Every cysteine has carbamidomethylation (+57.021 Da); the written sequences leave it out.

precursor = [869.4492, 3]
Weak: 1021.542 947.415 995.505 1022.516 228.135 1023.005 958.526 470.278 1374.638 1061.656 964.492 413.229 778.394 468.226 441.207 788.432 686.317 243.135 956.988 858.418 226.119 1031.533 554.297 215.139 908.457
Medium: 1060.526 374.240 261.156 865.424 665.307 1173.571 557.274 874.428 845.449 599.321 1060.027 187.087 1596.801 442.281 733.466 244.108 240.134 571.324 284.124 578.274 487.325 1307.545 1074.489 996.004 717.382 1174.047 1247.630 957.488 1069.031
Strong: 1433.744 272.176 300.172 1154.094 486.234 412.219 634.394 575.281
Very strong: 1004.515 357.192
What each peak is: int LE-CO = 215.14; int NL = 228.14; int LE = 243.14; int WG = 244.11; y2+ = 261.16; a2+ = 272.18; int EPG = 284.12; b2+ = 300.17; b3+ = 357.19; y3+ = 374.24; int PGEK = 412.22; a4+ = 442.28; b4+ = 470.28; int WGLE = 486.23; y4+ = 487.33; a5+ = 571.32; int PGEKY = 575.28; b5+ = 599.32; y5+ = 634.39; y12++ = 717.38; y6+ = 733.47; y17-H2O++ = 995.51; y17-NH3++ = 996.00; y17++ = 1004.52; y18-H2O++ = 1060.03; b18++ = 1060.53; y9+ = 1061.66; y18++ = 1069.03; y20++ = 1154.09; y12+ = 1433.74; y13+ = 1596.80
Candidate: IWGLEPGEKYPCDTNLVFILNK
Confidence: 99%
Mods: only the fixed ones; Formula: C121H184N28O34S; Mass error: +0.3 ppm; Share of listed intensity explained: 69%; Cleavages seen: 12 of 21; Species: Psylliodes chrysocephalus; Observed mass: 2605.326 Da; Order not shown by the fragments: I1-W2, P6-K9, P11-D13, T14-L16, N21-K22

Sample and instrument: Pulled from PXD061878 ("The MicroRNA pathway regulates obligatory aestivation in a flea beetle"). The analysed material came from Psylliodes chrysocephalus. Sample details: material: whole body, adult females (pool of 4). Protease used: trypsin. Spectra were recorded on Q Exactive using HCD fragmentation.